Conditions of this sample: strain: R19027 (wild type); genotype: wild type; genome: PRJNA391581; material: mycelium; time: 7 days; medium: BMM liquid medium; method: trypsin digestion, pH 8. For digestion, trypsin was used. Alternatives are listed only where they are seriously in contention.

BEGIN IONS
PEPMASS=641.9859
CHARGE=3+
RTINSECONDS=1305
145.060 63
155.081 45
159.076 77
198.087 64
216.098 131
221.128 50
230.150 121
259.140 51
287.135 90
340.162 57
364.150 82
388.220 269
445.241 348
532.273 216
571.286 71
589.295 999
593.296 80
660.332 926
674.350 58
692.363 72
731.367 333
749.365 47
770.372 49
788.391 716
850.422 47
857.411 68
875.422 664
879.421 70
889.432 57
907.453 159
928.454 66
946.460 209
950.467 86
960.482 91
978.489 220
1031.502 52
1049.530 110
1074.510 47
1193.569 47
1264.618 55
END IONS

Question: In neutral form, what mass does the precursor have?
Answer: The expression (m/z − 1.00728) × 3 evaluates to 1922.936 Da.

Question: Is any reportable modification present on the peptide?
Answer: No, none to report.

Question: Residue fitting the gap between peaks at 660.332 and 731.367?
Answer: The peaks are 71.035 apart, matching alanine (A) with residue mass 71.037.

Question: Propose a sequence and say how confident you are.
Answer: TKTFDVGTGAASGAAGSGPGSK 99%

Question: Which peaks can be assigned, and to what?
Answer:
mz,ion
388.22,y4
445.24,y5 +G
532.27,y6 +S
589.30,y7 +G
660.33,y8 +A
731.37,y9 +A
788.39,y10 +G
875.42,y11 +S
946.46,y12 +A
1074.51,y14 +GA
230.15,b2 +TK
593.30,b5 +TFD
692.36,b6 +V
907.45,b9 +GTG
978.49,b10 +A
1049.53,b11 +A
1264.62,b14 +SGA
571.29,y7-H2O
857.41,y11-H2O
928.45,y12-H2O
674.35,b6-H2O
960.48,b10-H2O
145.06,int(SG)
155.08,int(GP)
159.08,int(GT)
198.09,int(GTG-H2O)
216.10,int(GTG)
287.14,int(GTGA)
364.15,int(TFD)

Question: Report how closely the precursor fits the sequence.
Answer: Calculated m/z: 641.9851; error: +1.3 ppm.

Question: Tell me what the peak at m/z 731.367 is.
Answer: The peak at m/z 731.367 is the ion y9, which here means the last 9 residues (AAGSGPGSK), charge 1+.

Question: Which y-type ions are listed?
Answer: y4, y5, y6, y7, y8, y9, y10, y11, y12 and y14.

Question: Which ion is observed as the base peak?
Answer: m/z 589.295 is due to y7, that is, the last 7 residues (GSGPGSK), charge 1+.